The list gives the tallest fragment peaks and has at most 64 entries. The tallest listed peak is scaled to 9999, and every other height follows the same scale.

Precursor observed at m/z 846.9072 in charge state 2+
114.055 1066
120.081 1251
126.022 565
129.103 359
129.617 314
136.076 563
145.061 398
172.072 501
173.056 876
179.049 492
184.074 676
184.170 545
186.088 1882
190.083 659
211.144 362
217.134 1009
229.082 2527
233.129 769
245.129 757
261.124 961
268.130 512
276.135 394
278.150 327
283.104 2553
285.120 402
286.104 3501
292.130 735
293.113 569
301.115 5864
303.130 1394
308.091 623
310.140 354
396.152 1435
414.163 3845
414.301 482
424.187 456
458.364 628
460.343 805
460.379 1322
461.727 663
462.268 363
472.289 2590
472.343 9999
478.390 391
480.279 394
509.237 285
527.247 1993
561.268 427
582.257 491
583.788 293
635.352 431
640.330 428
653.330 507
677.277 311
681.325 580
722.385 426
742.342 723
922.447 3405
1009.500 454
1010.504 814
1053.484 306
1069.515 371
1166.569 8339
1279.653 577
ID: (+42.01)-ADGQLPFPCSYPSRL (99%)
Mods: acetylation on the N-terminus | Monoisotopic mass: 1691.7977 Da | Explained intensity: 58% | Observed mass: 1691.800 Da | Stretches of unproven order: P8-C9, P12-L15
Peak labels:
1166.57  y10
301.12  internal-DGQ
414.16  b4
286.10  b3
922.45  y8
472.29  y4
229.08  b2
527.25  b5
186.09  internal-GQ
396.15  b4-18
120.08  imm F
114.06  b1
217.13  internal-PF-28
173.06  internal-DG
245.13  internal-PF
461.73  y8^2+
1279.65  y11
136.08  imm Y
635.35  y5
640.33  y11^2+
722.39  y6
145.06  internal-DG-28
1069.52  y9
211.14  internal-LP
583.79  y10^2+
509.24  b5-18
Looks chimeric with: PYYTGVPGLPSTFQY, charge 2, m/z 845.41; its peaks: b2 261.12, y2 310.14, b3 424.19, b5 582.26, b6 681.33, y6 742.34, y9 1009.50

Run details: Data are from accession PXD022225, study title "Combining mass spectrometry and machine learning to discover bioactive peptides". The sample originates from Mus musculus. Heat-stabilized tissue extracted with 0.5% acetic acid or 6 M urea, 10 kDa MWCO filtration, C8 StageTips, no reduction/alkylation; nano-LC C18 160 min gradient on Q Exactive/QE HF, top6 HCD DDA. Peptides analyzed as is, no protease digest. Fragmentation method: HCD.